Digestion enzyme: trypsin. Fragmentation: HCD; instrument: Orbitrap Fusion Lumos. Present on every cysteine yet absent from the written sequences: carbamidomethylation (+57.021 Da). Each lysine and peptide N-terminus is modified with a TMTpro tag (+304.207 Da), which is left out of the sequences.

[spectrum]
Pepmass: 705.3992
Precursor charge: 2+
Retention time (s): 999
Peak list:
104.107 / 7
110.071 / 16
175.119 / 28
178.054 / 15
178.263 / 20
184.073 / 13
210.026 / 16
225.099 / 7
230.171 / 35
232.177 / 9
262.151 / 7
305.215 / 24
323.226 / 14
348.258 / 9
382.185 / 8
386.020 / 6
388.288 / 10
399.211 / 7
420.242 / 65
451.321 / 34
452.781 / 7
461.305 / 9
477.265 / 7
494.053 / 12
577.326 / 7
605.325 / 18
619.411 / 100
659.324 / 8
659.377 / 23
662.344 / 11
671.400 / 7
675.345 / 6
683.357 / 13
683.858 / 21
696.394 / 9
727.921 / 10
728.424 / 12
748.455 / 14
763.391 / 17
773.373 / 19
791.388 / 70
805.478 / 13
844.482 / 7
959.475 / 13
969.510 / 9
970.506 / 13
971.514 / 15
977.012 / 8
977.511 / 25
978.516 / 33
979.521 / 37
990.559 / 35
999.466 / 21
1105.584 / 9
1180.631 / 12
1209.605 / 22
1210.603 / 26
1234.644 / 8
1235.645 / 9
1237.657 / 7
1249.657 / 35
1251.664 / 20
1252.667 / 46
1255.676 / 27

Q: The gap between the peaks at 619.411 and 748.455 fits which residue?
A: That is a gap of 129.044, so it matches glutamate (E) (residue mass 129.043).

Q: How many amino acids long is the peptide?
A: The peptide is 8 residues long.

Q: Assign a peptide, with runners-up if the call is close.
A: N[Deamidated]GQGEPAK (prob. 0.99)

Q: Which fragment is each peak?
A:
| m/z | ion |
|---|---|
| 305.215 | whole tag |
| 420.242 | b1 |
| 451.321 | y1 |
| 477.265 | b2 |
| 577.326 | a3 |
| 605.325 | b3 |
| 619.411 | y3 |
| 662.344 | b4 |
| 696.394 | prec-H2O^2+ |
| 748.455 | y4 |
| 763.391 | a5 |
| 773.373 | b5-H2O |
| 791.388 | b5 |
| 805.478 | y5 |
| 959.475 | b7 |
| 990.559 | y7 |

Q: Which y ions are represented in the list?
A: y1, y3, y4, y5 and y7.